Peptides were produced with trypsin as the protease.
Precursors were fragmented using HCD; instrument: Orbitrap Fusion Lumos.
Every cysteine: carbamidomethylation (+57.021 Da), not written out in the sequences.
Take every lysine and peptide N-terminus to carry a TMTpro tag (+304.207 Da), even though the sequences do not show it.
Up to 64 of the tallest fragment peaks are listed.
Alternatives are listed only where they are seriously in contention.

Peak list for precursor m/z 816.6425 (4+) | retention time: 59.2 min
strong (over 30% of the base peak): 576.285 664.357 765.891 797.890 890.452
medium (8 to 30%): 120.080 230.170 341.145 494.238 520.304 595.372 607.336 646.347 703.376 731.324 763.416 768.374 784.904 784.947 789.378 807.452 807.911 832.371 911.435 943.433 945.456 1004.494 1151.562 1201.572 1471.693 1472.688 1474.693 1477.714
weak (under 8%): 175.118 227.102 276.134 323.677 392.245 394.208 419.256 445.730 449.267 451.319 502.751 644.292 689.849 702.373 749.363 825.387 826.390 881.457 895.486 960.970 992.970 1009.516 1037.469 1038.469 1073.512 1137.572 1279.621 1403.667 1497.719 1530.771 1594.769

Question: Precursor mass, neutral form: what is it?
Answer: Result 3262.541 Da; calc: (m/z − 1.00728) × 4.

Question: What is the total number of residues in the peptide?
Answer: It contains 28 residues.

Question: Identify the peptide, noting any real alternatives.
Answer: SGASGPENFQVGSM[Oxidation]PPAQQQITSGQM[Oxidation]HR, probability 99%

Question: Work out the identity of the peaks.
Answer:
| m/z | ion |
|---|---|
| 797.890 | y14(2+) |
| 664.357 | b5 |
| 765.891 | y14-CH4SO(2+) |
| 890.452 | b7 |
| 520.304 | b3 |
| 607.336 | b4 |
| 1004.494 | b8 |
| 832.371 | y7 |
| 120.080 | F immonium |
| 768.374 | y7-CH4SO |
| 646.347 | b5-H2O |
| 943.433 | y17(2+) |
| 341.145 | PEN internal |
| 1151.562 | b9 |
| 731.324 | y6 |
| 1201.572 | y10 |
| 789.378 | y14-NH3(2+) |
| 911.435 | y17-CH4SO(2+) |
| 945.456 | y8 |
| 227.102 | PE internal |
| 881.457 | y8-CH4SO |
| 175.118 | y1 |
| 1009.516 | y9-CH4SO |
| 749.363 | y13(2+) |
| 1279.621 | b10 |
| 1594.769 | y14 |
| 394.208 | PPAQ internal |
| 276.134 | FQ internal |
| 960.970 | y18-CH4SO(2+) |
| 1530.771 | y14-CH4SO |
| 1073.512 | y9 |
| 392.245 | b1 |
| 1137.572 | y10-CH4SO |
| 644.292 | y5 |
| 449.267 | b2 |
| 992.970 | y18(2+) |
| 1497.719 | y13 |

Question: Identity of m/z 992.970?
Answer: The m/z 992.970 peak is y18(2+), meaning the last 18 residues (VGSMPPAQQQITSGQMHR), charge 2+.

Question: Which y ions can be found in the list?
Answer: y1, y5, y6, y7, y8, y9, y10, y13, y14, y17 and y18.

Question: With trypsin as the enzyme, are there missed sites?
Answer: Count: 0.

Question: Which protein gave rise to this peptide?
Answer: Talin-1 (TLN1, Q9Y490), residues 455 to 482.